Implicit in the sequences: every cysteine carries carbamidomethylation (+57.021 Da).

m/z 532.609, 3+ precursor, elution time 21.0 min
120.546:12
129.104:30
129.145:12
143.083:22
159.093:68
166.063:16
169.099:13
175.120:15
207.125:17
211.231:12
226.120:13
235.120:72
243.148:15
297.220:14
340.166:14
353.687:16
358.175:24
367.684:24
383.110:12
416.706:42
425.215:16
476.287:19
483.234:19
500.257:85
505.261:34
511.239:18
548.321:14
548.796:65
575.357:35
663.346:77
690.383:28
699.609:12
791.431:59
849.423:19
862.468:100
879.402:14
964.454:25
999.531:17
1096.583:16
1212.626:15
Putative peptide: AANKDPHATDVITSR - 0.99
Cleavages seen: 9 of 14
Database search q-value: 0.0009
From protein: La-related protein 1-like (LOC113508673, A0A7E5X2W4)
Neutral mass: 1594.805 Da
Cleavage: one end was not made by the enzyme
Order not fixed by the main ion series: N3-D5, I12-S14
Peak annotations:
ion	m/z
b2	143.083
y1	175.120
PH-CO internal	207.125
PH internal	235.120
NK internal	243.148
NKD internal	358.175
b7^2+	367.684
y4	476.287
b5	500.257
b10^2+	511.239
y10^2+	548.796
y5	575.357
y6	690.383
y7	791.431
y8	862.468
y9	999.531
y10	1096.583

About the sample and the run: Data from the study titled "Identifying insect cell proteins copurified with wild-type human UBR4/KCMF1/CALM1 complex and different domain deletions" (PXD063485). Taxonomy: Trichoplusia ni. Sample conditions: strain: High Five cells; material: purified recombinant human UBR4/KCMF1/CALM1 complex with copurified insect proteins; extract: HisTrap affinity and size-exclusion purification. Enzyme: trypsin. Fragmentation by HCD; spectra measured on Orbitrap Exploris 480.